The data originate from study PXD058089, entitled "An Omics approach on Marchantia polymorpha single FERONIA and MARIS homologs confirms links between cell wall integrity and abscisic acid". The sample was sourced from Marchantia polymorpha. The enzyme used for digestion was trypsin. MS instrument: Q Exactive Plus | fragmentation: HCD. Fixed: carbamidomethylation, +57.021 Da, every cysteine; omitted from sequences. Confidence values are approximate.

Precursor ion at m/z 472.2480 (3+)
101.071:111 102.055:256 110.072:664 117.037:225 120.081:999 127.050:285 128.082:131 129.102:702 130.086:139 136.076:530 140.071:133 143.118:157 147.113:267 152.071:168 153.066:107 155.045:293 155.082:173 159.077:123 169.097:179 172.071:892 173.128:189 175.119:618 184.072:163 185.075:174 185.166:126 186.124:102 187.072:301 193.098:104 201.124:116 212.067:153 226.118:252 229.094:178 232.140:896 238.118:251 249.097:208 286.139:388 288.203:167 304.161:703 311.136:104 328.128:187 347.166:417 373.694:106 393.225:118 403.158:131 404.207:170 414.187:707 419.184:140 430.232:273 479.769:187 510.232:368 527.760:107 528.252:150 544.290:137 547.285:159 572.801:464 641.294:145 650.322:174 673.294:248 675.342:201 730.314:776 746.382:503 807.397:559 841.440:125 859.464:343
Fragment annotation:
101.071,immonium Q
102.055,immonium E
155.045,b2-NH3
172.071,b2
175.119,y1
286.139,int VGE
304.161,y2
311.136,b4-NH3
373.694,y6++
419.184,y3
430.232,y7++
479.769,y8++
544.290,y9++
547.285,y4
572.801,y10++
675.342,y5
746.382,y6
859.464,y7
Rank 1: GNVGEVLAQKDER, high, 99%
PTMs: none
Chemical formula: C58H99N19O22
Monoisotopic mass: 1413.7212 Da
Explained intensity: 32%
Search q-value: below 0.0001
Protein: ABC transporter E family member 2 (AXG93_242s1020, A0A176VNR2)
Protein positions: 182-194
Residues whose order the peaks leave open: G1-N2